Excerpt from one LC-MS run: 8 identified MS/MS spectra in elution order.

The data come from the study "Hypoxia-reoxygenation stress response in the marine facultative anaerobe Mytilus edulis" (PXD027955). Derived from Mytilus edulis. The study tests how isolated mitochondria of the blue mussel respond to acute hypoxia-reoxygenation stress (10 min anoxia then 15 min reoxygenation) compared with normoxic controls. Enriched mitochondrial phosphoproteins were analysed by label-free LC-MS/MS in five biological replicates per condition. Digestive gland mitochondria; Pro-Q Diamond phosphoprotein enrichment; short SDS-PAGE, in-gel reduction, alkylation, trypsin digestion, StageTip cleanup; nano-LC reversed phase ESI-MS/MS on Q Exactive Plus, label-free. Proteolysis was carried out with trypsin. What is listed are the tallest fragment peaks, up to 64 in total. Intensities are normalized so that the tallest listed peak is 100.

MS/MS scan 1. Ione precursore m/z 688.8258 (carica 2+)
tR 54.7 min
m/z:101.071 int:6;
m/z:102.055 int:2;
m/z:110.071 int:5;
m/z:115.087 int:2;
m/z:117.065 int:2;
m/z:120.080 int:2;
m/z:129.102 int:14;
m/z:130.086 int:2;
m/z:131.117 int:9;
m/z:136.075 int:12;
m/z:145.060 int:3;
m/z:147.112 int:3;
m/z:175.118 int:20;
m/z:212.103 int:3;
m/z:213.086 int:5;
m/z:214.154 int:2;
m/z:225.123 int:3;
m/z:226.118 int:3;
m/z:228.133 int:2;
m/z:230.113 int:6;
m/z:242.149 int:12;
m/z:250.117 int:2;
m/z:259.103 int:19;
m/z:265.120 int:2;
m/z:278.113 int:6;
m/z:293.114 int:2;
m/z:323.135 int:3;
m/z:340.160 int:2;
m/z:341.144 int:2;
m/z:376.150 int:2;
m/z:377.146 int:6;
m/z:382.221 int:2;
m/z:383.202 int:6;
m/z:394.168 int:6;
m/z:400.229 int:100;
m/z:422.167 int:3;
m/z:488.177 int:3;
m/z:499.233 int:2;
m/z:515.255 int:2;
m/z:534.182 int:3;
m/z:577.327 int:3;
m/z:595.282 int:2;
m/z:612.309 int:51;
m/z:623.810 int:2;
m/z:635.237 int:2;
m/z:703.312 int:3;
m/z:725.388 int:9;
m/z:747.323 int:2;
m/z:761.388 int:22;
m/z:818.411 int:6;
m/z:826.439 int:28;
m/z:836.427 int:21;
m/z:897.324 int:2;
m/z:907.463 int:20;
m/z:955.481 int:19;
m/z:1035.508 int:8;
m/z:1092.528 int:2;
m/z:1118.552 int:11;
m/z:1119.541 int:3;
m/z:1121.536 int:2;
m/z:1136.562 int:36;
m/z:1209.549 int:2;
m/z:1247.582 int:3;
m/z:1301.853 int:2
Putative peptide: SGNYETIPDPQR - 99%
Peak annotations:
  101.07 imm. Q
  102.06 imm. E
  117.07 a(2)
  136.08 imm. Y
  145.06 b(2)
  175.12 y(1)
  213.09 internal PD
  226.12 internal PQ
  250.12 internal NY-CO
  259.10 b(3)
  265.12 internal YE-CO
  278.11 internal NY
  293.11 internal YE
  341.14 internal DPQ
  382.22 y(3)-H2O
  383.20 y(3)-NH3
  394.17 a(4)
  400.23 y(3)
  422.17 b(4)
  515.26 y(4)
  534.18 b(5)-NH3
  595.28 y(5)-NH3
  612.31 y(5)
  725.39 y(6)
  747.32 b(7)-H2O
  826.44 y(7)
  955.48 y(8)
  1118.55 y(9)

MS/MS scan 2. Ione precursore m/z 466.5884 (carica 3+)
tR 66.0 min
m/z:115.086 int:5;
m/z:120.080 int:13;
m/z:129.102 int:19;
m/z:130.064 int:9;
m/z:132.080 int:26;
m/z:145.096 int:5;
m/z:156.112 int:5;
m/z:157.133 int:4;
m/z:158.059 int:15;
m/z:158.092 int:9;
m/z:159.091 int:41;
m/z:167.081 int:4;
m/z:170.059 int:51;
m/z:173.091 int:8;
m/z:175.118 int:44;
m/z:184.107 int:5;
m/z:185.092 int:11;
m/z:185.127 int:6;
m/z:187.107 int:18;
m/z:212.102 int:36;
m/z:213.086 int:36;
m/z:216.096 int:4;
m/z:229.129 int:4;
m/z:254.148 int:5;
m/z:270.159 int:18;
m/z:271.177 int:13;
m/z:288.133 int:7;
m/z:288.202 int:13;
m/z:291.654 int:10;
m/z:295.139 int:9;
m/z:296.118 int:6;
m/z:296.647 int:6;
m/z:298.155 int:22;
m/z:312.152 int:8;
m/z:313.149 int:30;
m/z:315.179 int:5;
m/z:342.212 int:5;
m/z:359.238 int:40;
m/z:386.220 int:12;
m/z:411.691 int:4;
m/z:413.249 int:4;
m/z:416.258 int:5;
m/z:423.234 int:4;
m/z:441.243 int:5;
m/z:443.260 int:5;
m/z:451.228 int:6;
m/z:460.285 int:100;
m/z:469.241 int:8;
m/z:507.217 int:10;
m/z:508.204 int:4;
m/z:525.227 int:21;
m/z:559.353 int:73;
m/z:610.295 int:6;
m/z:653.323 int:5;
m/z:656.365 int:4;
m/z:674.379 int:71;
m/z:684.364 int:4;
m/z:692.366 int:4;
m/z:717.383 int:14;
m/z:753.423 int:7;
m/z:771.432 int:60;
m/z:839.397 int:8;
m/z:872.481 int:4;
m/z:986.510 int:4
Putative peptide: WKPNTPDVTALR - 99%
Peak annotations:
  145.10 internal TA-CO
  157.13 internal AL-CO
  158.09 b(2)++
  159.09 imm. W
  173.09 internal TA
  175.12 y(1)
  184.11 internal PN-CO
  185.09 internal PD-CO
  185.13 internal AL
  212.10 internal PN
  213.09 internal PD
  216.10 internal NT
  271.18 y(2)-NH3
  288.20 y(2)
  295.14 internal PNT-H2O
  298.16 b(2)-NH3
  312.15 internal PDV
  313.15 internal PNT
  315.18 b(2)
  342.21 y(3)-NH3
  359.24 y(3)
  386.22 y(7)++
  411.69 b(7)-NH3++
  441.24 internal KPNT
  443.26 y(4)-NH3
  460.29 y(4)
  525.23 internal PNTPD
  559.35 y(5)
  610.30 b(5)-NH3
  656.37 y(6)-H2O
  674.38 y(6)
  753.42 y(7)-H2O
  771.43 y(7)
  839.40 b(7)
  872.48 y(8)
  986.51 y(9)

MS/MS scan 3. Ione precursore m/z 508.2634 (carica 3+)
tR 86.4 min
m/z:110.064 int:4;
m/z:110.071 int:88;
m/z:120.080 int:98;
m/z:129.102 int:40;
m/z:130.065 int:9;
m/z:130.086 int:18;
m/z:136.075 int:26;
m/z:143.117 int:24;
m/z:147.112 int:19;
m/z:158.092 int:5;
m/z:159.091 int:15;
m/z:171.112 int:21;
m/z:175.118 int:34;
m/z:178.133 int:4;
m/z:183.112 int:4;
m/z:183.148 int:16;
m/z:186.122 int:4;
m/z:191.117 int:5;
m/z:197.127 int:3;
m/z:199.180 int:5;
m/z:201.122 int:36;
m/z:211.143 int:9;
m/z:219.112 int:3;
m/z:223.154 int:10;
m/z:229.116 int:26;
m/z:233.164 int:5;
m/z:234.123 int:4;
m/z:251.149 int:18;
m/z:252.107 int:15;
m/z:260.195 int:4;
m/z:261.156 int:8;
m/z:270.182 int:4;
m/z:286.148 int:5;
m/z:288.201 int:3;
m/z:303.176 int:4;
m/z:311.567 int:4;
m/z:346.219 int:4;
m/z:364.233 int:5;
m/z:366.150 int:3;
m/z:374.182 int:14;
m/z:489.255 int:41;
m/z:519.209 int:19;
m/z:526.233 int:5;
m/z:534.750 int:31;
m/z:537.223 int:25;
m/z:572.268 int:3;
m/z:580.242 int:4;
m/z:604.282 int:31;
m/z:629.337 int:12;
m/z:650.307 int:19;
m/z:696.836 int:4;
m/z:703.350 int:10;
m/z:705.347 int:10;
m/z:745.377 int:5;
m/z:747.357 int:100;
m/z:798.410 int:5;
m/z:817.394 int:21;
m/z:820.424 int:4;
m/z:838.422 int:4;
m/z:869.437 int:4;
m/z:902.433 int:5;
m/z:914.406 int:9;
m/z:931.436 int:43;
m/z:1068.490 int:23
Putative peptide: IDILHNNVDWQR - 99%
Peak annotations:
  110.07 imm. H
  158.09 y(1)-NH3
  159.09 imm. W
  175.12 y(1)
  201.12 a(2)
  223.15 internal LH-CO
  229.12 b(2)
  251.15 internal LH
  252.11 internal HN
  286.15 y(2)-NH3
  303.18 y(2)
  364.23 internal ILH
  366.15 internal HNN
  489.26 y(3)
  526.23 y(8)-NH3++
  534.75 y(8)++
  604.28 y(4)
  696.84 y(11)-NH3++
  703.35 y(5)
  705.35 y(11)++
  817.39 y(6)
  820.42 b(7)
  914.41 y(7)-NH3
  931.44 y(7)
  1068.49 y(8)

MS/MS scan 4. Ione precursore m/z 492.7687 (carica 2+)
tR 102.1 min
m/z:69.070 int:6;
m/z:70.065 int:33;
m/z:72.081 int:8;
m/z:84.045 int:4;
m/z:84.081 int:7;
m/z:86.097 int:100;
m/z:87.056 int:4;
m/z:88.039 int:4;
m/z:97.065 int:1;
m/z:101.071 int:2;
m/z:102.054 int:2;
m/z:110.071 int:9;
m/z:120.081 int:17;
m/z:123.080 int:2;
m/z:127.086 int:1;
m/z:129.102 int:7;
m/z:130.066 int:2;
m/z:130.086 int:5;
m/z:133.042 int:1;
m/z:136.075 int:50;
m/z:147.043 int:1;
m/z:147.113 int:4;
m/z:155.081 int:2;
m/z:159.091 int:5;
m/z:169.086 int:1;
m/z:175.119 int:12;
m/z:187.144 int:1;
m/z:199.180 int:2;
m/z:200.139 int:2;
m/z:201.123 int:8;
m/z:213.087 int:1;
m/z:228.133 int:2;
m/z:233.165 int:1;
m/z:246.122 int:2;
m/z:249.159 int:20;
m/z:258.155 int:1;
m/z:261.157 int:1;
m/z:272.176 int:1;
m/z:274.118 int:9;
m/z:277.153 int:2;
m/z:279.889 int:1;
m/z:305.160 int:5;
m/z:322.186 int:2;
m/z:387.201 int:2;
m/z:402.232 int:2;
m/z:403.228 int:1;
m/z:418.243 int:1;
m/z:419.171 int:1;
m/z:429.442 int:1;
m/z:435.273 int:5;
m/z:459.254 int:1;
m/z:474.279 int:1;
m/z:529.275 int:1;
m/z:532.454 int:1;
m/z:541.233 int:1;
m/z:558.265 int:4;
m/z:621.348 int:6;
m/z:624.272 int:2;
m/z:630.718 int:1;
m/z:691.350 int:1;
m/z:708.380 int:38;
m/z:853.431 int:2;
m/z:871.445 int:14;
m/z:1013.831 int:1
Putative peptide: IYSWLFR - 99%
Peak annotations:
  86.10 imm. L/I
  120.08 imm. F
  136.08 imm. Y
  159.09 imm. W
  175.12 y(1)
  233.17 internal LF-CO
  246.12 internal SW-CO
  249.16 a(2)
  261.16 internal LF
  274.12 internal SW
  277.15 b(2)
  305.16 y(2)-NH3
  322.19 y(2)
  387.20 internal SWL
  418.24 y(3)-NH3
  435.27 y(3)
  621.35 y(4)
  691.35 y(5)-NH3
  708.38 y(5)
  853.43 y(6)-H2O
  871.45 y(6)

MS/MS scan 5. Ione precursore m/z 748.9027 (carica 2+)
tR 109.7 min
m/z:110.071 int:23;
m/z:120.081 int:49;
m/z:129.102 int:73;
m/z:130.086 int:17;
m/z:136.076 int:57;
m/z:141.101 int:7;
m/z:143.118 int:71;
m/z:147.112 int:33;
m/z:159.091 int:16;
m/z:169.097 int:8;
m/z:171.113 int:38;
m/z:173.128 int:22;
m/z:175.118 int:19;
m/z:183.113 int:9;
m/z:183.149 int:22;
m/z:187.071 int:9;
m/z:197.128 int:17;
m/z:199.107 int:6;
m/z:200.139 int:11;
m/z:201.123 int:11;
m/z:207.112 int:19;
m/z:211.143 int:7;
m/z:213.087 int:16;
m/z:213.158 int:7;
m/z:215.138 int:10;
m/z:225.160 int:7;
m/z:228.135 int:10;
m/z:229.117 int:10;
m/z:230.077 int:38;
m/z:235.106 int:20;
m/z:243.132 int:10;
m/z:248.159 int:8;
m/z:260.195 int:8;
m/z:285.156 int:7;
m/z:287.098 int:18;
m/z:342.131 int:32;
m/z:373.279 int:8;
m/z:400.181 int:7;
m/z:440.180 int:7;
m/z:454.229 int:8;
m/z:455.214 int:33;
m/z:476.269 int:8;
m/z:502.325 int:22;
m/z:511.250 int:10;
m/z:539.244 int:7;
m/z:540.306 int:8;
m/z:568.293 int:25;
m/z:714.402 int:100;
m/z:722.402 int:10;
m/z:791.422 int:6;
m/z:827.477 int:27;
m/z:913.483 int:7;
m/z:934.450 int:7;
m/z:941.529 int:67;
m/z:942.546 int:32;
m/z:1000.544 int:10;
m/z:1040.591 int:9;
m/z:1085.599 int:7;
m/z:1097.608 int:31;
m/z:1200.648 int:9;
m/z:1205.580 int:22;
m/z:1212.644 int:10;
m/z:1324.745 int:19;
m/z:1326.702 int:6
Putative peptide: GINDGVNLPDELLK - 99%
Peak annotations:
  129.10 y(1)-H2O
  130.09 y(1)-NH3
  143.12 a(2)
  147.11 y(1)
  171.11 b(2)
  260.20 y(2)
  285.16 b(3)
  287.10 internal NDG
  342.13 internal PDE
  373.28 y(3)
  400.18 b(4)
  440.18 b(5)-NH3
  455.21 internal LPDE
  502.33 y(4)
  539.24 b(6)-NH3
  540.31 y(10)-H2O++
  568.29 internal PDELL
  714.40 y(6)
  827.48 y(7)
  941.53 y(8)
  1040.59 y(9)
  1097.61 y(10)
  1212.64 y(11)
  1326.70 y(12)

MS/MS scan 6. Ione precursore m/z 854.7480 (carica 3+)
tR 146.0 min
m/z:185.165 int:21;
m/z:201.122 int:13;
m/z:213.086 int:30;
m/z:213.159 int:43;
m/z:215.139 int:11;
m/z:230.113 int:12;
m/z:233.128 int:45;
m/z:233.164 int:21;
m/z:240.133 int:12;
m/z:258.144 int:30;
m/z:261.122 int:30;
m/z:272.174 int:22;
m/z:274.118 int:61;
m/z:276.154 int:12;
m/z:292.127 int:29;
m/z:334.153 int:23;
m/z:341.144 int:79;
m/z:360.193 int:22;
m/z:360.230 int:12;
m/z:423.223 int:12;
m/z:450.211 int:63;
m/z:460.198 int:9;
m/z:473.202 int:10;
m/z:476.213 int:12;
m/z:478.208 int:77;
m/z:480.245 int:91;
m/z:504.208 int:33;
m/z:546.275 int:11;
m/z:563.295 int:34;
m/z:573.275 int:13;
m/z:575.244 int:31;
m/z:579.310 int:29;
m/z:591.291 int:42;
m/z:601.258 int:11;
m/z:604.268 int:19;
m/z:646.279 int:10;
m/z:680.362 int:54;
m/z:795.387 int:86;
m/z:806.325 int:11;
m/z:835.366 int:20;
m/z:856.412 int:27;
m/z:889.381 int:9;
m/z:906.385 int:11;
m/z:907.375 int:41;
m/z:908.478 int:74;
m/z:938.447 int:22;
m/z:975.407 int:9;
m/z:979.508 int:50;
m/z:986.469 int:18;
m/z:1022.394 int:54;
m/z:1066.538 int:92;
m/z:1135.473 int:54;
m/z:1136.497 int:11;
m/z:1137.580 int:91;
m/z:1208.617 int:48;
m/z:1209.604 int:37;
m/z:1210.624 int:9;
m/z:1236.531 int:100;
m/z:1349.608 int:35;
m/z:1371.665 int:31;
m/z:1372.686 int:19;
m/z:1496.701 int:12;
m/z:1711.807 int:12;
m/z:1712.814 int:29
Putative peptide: GSFWIPYPDQYAASALDTVGFEK - 99%
Peak annotations:
  201.12 internal TV
  213.09 internal PD
  230.11 internal AAS
  233.13 internal PY-CO
  258.14 y(2)-H2O
  261.12 internal PY
  274.12 b(3)-H2O
  276.15 y(2)
  292.13 b(3)
  334.15 internal FW
  341.14 internal PDQ
  423.22 y(3)
  450.21 a(4)
  460.20 b(4)-H2O
  473.20 internal PYPD
  478.21 b(4)
  480.25 y(4)
  504.21 internal YPDQ
  563.30 a(5)
  573.28 b(5)-H2O
  575.24 internal PDQYA
  579.31 y(5)
  591.29 b(5)
  601.26 internal PYPDQ
  646.28 internal PDQYAA
  680.36 y(6)
  795.39 y(7)
  856.41 y(16)++
  908.48 y(8)
  979.51 y(9)
  986.47 y(18)++
  1066.54 y(10)
  1137.58 y(11)
  1208.62 y(12)
  1371.67 y(13)
  1496.70 b(13)
  1711.81 y(16)

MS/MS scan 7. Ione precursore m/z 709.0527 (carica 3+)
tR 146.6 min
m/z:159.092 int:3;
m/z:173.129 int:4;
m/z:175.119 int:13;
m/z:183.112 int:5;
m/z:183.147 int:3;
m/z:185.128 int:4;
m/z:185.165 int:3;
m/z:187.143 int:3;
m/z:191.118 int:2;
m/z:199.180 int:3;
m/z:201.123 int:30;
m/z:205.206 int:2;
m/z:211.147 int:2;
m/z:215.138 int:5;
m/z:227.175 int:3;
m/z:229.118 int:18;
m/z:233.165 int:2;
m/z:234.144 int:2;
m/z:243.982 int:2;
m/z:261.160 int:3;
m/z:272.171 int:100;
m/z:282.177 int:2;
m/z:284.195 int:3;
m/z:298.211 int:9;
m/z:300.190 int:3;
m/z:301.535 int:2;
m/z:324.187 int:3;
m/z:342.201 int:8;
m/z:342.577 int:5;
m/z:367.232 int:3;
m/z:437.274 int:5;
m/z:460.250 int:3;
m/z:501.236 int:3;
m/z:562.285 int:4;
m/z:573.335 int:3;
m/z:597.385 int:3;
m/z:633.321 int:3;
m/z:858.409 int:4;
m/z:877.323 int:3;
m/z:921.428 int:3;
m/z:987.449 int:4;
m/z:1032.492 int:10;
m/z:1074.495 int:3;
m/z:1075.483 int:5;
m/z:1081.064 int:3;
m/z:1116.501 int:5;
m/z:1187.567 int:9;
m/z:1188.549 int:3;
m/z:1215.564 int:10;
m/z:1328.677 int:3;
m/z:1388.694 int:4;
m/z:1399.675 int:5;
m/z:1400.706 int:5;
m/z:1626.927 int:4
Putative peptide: EVLLALVSLLSENKDNDPR - 99%
Peak annotations:
  175.12 y(1)
  185.13 internal LA
  199.18 internal LL-CO
  201.12 a(2)
  227.18 internal LL
  229.12 b(2)
  272.17 y(2)
  284.20 internal ALV
  298.21 internal LLA
  300.19 internal LVS
  324.19 b(3)-H2O
  342.20 b(3)
  437.27 b(4)-H2O
  501.24 y(4)
  858.41 y(7)
  987.45 y(8)
  1074.50 y(9)
  1187.57 y(10)

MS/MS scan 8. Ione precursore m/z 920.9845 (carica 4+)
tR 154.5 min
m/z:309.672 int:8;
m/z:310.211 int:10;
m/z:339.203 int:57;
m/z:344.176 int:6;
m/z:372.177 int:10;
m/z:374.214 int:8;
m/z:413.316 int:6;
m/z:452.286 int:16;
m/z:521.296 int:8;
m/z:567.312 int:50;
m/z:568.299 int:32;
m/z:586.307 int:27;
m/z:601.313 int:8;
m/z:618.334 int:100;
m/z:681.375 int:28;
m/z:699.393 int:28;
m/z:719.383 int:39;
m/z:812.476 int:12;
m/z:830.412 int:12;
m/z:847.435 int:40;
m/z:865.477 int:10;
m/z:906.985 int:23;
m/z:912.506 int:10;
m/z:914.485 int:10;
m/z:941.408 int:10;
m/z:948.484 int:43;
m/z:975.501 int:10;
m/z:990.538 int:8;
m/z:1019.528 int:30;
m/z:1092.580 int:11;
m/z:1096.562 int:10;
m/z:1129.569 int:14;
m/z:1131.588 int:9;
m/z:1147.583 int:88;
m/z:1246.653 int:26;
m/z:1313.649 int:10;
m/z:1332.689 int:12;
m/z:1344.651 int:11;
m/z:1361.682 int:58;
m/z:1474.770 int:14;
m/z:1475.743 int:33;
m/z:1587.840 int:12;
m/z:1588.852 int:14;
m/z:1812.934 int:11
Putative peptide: LTIEEILTNTDSYYIVPQLIDVGAATQTPFAQR - 90%
Peak annotations:
  309.67 y(5)++
  310.21 b(3)-H2O
  339.20 internal PQL
  372.18 internal IEE
  374.21 y(3)
  452.29 internal PQLI
  567.31 internal PQLID
  568.30 b(5)-H2O
  586.31 b(5)
  601.31 y(5)-NH3
  618.33 y(5)
  681.38 b(6)-H2O
  699.39 b(6)
  719.38 y(6)
  812.48 b(7)
  830.41 y(7)-NH3
  847.44 y(7)
  906.99 y(17)++
  948.48 y(8)
  1019.53 y(9)
  1129.57 y(11)-H2O
  1147.58 y(11)
  1246.65 y(12)
  1313.65 b(12)-NH3
  1344.65 y(13)-NH3
  1361.68 y(13)
  1474.77 y(14)
  1475.74 b(13)-H2O
  1587.84 y(15)
  1588.85 y(15) 13C